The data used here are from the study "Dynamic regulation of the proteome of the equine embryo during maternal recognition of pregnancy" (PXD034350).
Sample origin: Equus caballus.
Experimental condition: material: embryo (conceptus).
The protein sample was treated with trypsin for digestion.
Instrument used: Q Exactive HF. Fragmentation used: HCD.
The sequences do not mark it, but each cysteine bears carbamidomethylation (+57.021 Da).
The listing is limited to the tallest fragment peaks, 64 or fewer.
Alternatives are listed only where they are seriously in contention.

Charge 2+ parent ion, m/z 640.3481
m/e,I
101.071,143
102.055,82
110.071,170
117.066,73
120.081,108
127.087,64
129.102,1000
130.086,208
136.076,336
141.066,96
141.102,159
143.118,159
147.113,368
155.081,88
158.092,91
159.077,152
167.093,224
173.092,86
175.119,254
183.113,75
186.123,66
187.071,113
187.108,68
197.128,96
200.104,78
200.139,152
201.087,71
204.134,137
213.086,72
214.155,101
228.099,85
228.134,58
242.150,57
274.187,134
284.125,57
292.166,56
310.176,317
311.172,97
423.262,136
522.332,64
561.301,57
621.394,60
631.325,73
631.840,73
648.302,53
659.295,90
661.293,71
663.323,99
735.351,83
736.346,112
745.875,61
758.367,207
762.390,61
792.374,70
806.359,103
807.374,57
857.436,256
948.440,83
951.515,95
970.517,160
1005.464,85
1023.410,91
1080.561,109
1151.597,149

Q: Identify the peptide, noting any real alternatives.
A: KAEGASDVVLYK
Confidence in the match: 99%
Alternative assignments: none close

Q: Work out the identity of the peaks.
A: [(129.102, "y1-H2O"), (147.113, "y1"), (136.076, "immonium Y"), (310.176, "y2"), (857.436, "b9"), (130.086, "y1-NH3"), (758.367, "b8"), (970.517, "b10"), (200.139, "b2"), (1151.597, "y11"), (423.262, "y3"), (1080.561, "y10"), (311.172, "b3-H2O"), (951.515, "y9"), (659.295, "b7"), (102.055, "immonium E"), (183.113, "b2-NH3"), (631.840, "precursor-NH3²⁺"), (522.332, "y4"), (621.394, "y5"), (292.166, "y2-H2O")]

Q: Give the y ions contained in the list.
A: y1, y2, y3, y4, y5, y9, y10 and y11.

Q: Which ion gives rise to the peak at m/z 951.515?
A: It is y9 at m/z 951.515: the last 9 residues (GASDVVLYK), charge 1+.